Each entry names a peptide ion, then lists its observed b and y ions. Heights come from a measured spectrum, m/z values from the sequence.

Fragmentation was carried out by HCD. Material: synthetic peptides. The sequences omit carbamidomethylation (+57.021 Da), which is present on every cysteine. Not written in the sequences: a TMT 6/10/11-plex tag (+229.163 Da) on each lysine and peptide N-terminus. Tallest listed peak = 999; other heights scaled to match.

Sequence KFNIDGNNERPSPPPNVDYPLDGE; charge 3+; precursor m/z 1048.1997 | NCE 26
205.082 <10> y2+;
320.109 <50> y3+;
424.773 <20> b3++;
481.315 <20> b4++;
530.246 <999> y5+;
538.829 <290> b5++;
567.340 <10> b6++;
587.428 <20> b1+;
624.361 <20> b7++;
681.383 <30> b8++;
693.309 <240> y6+;
823.954 <140> b10++;
915.997 <240> b12++;
964.523 <20> b13++;
1013.050 <30> b14++;
1076.651 <50> b5+;
1118.597 <60> b16++;
1168.132 <110> b17++;
1225.645 <380> b18++;
1307.177 <410> b19++;
1312.606 <90> y12+

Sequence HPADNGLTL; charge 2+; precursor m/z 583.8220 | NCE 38
132.102 <60> y1+;
233.150 <290> y2+;
325.677 <140> b4++;
367.229 <629> b1+;
382.698 <260> b5++;
411.209 <999> b6++;
464.282 <20> b2+;
467.751 <20> b7++;
518.275 <20> b8++;
535.319 <80> b3+;
650.346 <110> b4+;
764.389 <50> b5+;
821.410 <260> b6+;
934.494 <60> b7+

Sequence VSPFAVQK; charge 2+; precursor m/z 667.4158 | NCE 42
329.239 <999> b1+;
376.276 <649> y1+;
416.271 <779> b2+;
504.334 <699> y2+;
513.323 <20> b3+;
603.403 <370> y3+;
660.392 <240> b4+;
674.440 <300> y4+;
731.429 <430> b5+;
821.508 <110> y5+;
830.497 <170> b6+;
918.561 <310> y6+;
958.556 <60> b7+;
1005.593 <230> y7+

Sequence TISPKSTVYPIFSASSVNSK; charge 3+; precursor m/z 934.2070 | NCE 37
331.218 <180> b1+;
376.276 <390> y1+;
444.302 <130> b2+;
463.308 <250> y2+;
493.326 <50> b5++;
531.334 <210> b3+;
536.842 <60> b6++;
577.351 <350> y3+;
587.366 <549> b7++;
636.900 <879> b8++;
676.419 <130> y4+;
718.432 <999> b9++;
763.451 <170> y5+;
764.914 <50> y12++;
766.958 <170> b10++;
823.500 <250> b11++;
850.483 <260> y6+;
897.034 <100> b12++;
921.520 <120> y7+;
940.550 <60> b13++;
1008.552 <230> y8+;
1155.621 <180> y9+;
1173.724 <60> b7+;
1268.705 <50> y10+;
1272.793 <90> b8+;
1365.758 <200> y11+;
1435.856 <80> b9+

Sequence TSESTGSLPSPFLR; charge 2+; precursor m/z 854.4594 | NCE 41
175.119 <999> y1+;
288.203 <120> y2+;
331.218 <380> b1+;
418.250 <370> b2+;
435.271 <30> y3+;
532.324 <330> y4+;
547.292 <420> b3+;
619.356 <60> y5+;
634.325 <240> b4+;
716.409 <460> y6+;
735.372 <180> b5+;
792.394 <390> b6+;
829.493 <110> y7+;
879.426 <869> b7+;
916.525 <70> y8+;
973.547 <180> y9+;
992.510 <340> b8+;
1074.594 <110> y10+;
1089.562 <20> b9+;
1161.626 <220> y11+;
1176.595 <80> b10+;
1290.669 <60> y12+;
1377.701 <150> y13+

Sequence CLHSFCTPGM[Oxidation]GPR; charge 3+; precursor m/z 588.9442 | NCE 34
165.100 <20> y3++;
175.119 <110> y1+;
272.172 <30> y2+;
315.655 <230> y6++;
320.676 <769> b3++;
329.193 <60> y3+;
364.192 <999> b4++;
366.179 <20> y7++;
390.201 <200> b1+;
437.726 <330> b5++;
476.229 <20> y4+;
503.285 <460> b2+;
517.741 <280> b6++;
533.250 <90> y5+;
630.303 <649> y6+;
631.774 <20> y11++;
640.344 <330> b3+;
645.302 <40> b9++;
727.376 <120> b4+;
731.350 <190> y7+;
874.444 <60> b5+;
891.381 <190> y8+;
1038.450 <60> y9+;
1125.482 <40> y10+

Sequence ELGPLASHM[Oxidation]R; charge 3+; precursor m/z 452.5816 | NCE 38
175.119 <50> y1+;
230.110 <20> y3++;
273.626 <30> y4++;
309.145 <10> y5++;
322.154 <20> y2+;
359.213 <120> b1+;
459.213 <20> y3+;
472.297 <110> b2+;
529.318 <999> b3+;
546.245 <60> y4+;
617.282 <70> y5+;
626.371 <20> b4+;
730.366 <20> y6+;
739.455 <60> b5+;
810.492 <10> b6+